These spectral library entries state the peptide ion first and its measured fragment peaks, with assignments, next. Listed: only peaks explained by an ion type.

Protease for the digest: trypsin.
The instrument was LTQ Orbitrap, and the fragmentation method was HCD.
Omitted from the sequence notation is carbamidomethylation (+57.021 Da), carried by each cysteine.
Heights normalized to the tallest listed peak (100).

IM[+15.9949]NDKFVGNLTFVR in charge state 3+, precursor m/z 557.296
120.080 32 "immonium F"
175.119 28 "y1+"
197.128 27 "b2-CH4SO+"
261.126 15 "b2+"
375.222 14 "y6++"
421.256 44 "y3+"
522.304 100 "y4+"
635.385 32 "y5+"
705.378 22 "y12++"
749.429 18 "y6+"
765.366 19 "b6+"
778.897 33 "y13++"
779.400 41 "y13++ 13C"
806.453 90 "y7+"
905.523 28 "y8+"
1052.590 27 "y9+"
Posterior probability: 99%

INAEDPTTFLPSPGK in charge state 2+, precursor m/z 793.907
120.080 11 "immonium F"
129.102 33 "y1-H2O+"
147.112 12 "y1+"
228.134 46 "b2+"
299.171 29 "b3+"
301.187 37 "y3+"
342.130 20 "int(EDP)"
467.260 16 "y5-H2O+"
485.273 77 "y5+"
543.239 10 "b5+"
560.312 10 "int(PTTFL)"
598.361 19 "y6+"
745.433 20 "y7+"
846.473 11 "y8+"
1044.572 100 "y10+"
1159.594 38 "y11+"
1288.654 17 "y12+"
1359.684 29 "y13+"
Posterior probability: 99%

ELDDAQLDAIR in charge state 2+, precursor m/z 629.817
175.119 24 "y1+"
200.103 5 "int(AQ)"
215.139 83 "a2+"
225.123 26 "b2-H2O+"
231.061 13 "int(DD)"
243.133 12 "b2+"
288.203 8 "y2+"
302.099 6 "int(DDA)"
340.150 21 "b3-H2O+"
344.147 5 "int(LDD)"
349.202 4 "y6-H2O++"
359.240 31 "y3+"
455.177 46 "b4-H2O+"
473.190 4 "b4+"
474.266 51 "y4+"
526.215 22 "b5-H2O+"
587.350 88 "y5+"
697.398 8 "y6-H2O+"
698.381 18 "y6-NH3+"
715.408 74 "y6+"
786.445 49 "y7+"
901.470 44 "y8+"
999.473 5 "y9-NH3+"
1016.496 100 "y9+"
Posterior probability: 99%

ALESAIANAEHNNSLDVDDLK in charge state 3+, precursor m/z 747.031
129.102 13 "y1-H2O+"
147.112 21 "y1+"
157.133 100 "a2+"
185.128 68 "b2+"
187.107 72 "int(DV-CO)"
215.102 11 "int(DV)"
260.196 39 "y2+"
288.118 11 "int(ESA)"
314.170 17 "b3+"
373.207 27 "a4+"
375.222 11 "y3+"
383.191 16 "b4-H2O+"
401.202 27 "b4+"
454.229 18 "b5-H2O+"
472.239 16 "b5+"
490.254 17 "y4+"
589.312 19 "y5+"
635.302 14 "y11++"
704.348 17 "y6+"
735.348 12 "y13++"
792.368 34 "y14++"
819.378 11 "y15-NH3++"
827.884 74 "y15++"
875.917 17 "y16-NH3++"
884.429 52 "y16++"
919.945 30 "y17++"
963.462 69 "y18++"
1018.502 12 "y9+"
1018.976 25 "y19-H2O++"
1019.475 39 "y19-NH3++"
1027.983 68 "y19++"
1132.545 15 "y10+"
1269.607 13 "y11+"
Posterior probability: 99%